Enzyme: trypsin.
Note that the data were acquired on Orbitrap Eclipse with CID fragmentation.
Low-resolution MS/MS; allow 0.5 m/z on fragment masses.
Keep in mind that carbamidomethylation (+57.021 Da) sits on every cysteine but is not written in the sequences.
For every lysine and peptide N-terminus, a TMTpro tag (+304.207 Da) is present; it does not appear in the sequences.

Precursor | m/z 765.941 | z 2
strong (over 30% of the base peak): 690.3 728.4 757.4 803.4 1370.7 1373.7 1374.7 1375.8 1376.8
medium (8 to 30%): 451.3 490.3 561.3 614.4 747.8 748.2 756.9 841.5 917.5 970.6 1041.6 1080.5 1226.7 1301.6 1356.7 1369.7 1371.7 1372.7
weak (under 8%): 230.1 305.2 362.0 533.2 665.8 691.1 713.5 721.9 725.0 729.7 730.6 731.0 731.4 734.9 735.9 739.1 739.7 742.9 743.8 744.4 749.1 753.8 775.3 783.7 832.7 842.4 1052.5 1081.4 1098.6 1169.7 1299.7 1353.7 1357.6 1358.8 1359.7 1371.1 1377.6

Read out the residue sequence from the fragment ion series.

Taking the precursor at m/z 765.941 with its charge of 2+, we get a neutral mass of 1529.867 Da.

Stepping through the y ions from the C-terminus, beginning from water plus a proton (19.018):
y1 451.3: +432.3 = K(+304.21)
y2 614.4: +163.1 = Y
y3 728.4: +114.0 = N
y4 841.5: +113.1 = L/I
y5 970.6: +129.1 = E
y6 1041.6: +71.0 = A
y7 1169.7: +128.1 = Q
End of the y ladder to MH+: 361.2 = G with the terminal +304.21

b fragments, read from the N-terminus, starting with one proton (1.007):
b2 490.3: +489.3 = a mass that would fit A + N, or G + Q, after taking off the terminal +304.21
b3 561.3: +71.0 = A
b4 690.3: +129.0 = E
b5 803.4: +113.1 = L/I
b6 917.5: +114.1 = N
b7 1080.5: +163.0 = Y
The last b ion falls 432.4 short of MH+ minus water, which corresponds to K(+304.21)

The matched sequence, GQAEINYK, has a theoretical mass of 1529.870 Da. Note that the steps do not separate L from I.

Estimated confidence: very strong, 99%
Annotated peaks: 451.3 y1 | 614.4 y2 | 728.4 y3 | 841.5 y4 | 970.6 y5 | 1041.6 y6 | 1169.7 y7 | 490.3 b2 | 561.3 b3 | 690.3 b4 | 803.4 b5 | 917.5 b6 | 1080.5 b7 | 533.2 a3 | 757.4 parent-H2O^2+ | 691.1 b4 isotope | 842.4 y4 isotope | 1081.4 b7 isotope